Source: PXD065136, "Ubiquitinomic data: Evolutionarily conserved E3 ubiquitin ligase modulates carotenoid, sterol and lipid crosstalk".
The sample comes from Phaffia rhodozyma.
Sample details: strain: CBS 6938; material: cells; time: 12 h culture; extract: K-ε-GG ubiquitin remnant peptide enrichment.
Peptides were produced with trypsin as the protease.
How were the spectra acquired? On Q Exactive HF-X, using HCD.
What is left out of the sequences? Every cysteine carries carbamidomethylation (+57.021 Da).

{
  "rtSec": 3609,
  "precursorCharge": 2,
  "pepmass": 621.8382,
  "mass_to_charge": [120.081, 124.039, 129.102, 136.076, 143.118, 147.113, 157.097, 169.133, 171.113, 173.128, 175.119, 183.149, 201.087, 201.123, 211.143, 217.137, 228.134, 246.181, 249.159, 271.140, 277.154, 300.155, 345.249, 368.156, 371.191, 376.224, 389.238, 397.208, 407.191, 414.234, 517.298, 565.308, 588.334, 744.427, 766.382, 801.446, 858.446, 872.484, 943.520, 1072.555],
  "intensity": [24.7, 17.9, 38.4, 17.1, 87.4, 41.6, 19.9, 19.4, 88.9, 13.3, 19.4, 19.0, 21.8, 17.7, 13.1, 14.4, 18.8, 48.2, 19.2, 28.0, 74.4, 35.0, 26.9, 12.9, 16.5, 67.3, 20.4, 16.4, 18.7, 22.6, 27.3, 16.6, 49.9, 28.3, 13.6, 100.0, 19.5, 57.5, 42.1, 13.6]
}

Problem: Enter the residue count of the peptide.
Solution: A total of 14 residues.

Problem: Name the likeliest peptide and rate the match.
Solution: GLEAAGGVAGALEK
How sure: confident, 99%
Could also be: none close

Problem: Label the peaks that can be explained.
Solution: 147.113 is y1 +K | 389.238 is y3 +LE | 517.298 is y5 +GA | 588.334 is y6 +A | 744.427 is y8 +GV | 801.446 is y9 +G | 872.484 is y10 +A | 943.520 is y11 +A | 1072.555 is y12 +E | 171.113 is b2 +GL | 300.155 is b3 +E | 371.191 is b4 +A | 129.102 is y1-H2O | 143.118 is a2 | 157.097 is int. GV | 201.087 is int. EA | 228.134 is int. GVA

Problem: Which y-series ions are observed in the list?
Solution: y1, y3, y5, y6, y8, y9, y10, y11 and y12.